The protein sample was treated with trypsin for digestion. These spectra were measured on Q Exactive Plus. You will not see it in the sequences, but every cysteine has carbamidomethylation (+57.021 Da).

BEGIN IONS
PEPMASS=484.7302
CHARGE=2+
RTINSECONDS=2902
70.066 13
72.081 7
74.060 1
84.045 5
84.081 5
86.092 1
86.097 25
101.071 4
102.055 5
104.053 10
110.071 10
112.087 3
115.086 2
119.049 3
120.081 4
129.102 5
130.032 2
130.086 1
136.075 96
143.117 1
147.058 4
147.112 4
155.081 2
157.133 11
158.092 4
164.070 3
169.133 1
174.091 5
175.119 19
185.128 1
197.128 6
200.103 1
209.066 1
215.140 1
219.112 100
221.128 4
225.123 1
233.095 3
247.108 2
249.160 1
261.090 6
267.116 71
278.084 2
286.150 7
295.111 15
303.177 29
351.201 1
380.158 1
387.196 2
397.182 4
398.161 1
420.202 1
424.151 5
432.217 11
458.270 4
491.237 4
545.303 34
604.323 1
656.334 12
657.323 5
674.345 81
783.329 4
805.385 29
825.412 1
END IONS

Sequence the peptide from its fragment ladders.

From precursor m/z 484.7302 and charge 2+, the neutral mass comes to 967.446 Da.

y fragments, read from the C-terminus, starting with one water and one proton (19.018):
y1 175.119: +156.101 = R
y2 303.177: +128.058 = Q
y3 432.217: +129.040 = E
y4 545.303: +113.086 = L/I
y5 674.345: +129.042 = E
y6 805.385: +131.040 = M
The gap from the last y ion to the whole peptide (MH+) is 163.07, which corresponds to Y

b series (read from the N-terminus; start 1.007, a proton):
b2 295.111: +294.104 = maybe F + M(+15.99), or M + Y; order not shown
b3 424.151: +129.040 = E

YMELEQR is the matched peptide, and its calculated mass is 967.443 Da. The steps do not tell L from I, so the letters chosen there are not shown by the ladders.

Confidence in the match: high, 99%
Ions assigned: imm(E-H2O) 84.045; imm(L/I) 86.097; imm(Q) 101.071; imm(E) 102.055; imm(M) 104.053; imm(R-NH3) 112.087; imm(Y) 136.075; y1-NH3 158.092; y1 175.119; internal-ME-CO 233.095; internal-ME 261.090; a2 267.116; y2-NH3 286.150; b2 295.111; y2 303.177; b3 424.151; y3 432.217; y4 545.303; y5-H2O 656.334; y5-NH3 657.323; y5 674.345; y6 805.385